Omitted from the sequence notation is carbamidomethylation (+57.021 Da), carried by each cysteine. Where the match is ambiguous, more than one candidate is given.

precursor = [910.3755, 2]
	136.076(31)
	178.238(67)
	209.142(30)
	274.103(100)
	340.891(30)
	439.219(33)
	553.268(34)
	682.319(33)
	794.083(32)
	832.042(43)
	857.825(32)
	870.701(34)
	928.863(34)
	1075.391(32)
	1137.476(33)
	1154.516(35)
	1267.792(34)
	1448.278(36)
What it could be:
  TGDYNDNMNLENYEK (90%)
Mods: none
Intensity explained: 38%
Bond coverage: 4 of 14
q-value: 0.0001
Protein's organism: Trichoplusia ni
Order not shown by the fragments: T1-D3, Y4-D6, N7-E11, Y13-K15
Marked peaks:
mz,ion
439.22,y3
553.27,y4
1154.52,y9
274.10,b3
1137.48,y9-NH3
136.08,imm Y

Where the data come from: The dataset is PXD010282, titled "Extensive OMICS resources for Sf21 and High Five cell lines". Species in the dataset: Spodoptera frugiperda and Trichoplusia ni. Conditions of this sample: strain: High Five; material: cells; extract: tryptic peptides, high pH reversed-phase prefractionated; method: MaxQuant Andromeda peak list, HCD FTMS. Proteins were proteolysed with trypsin. These are deconvoluted peaks, so an ion of higher charge, the precursor included, can appear at its 1+ m/z.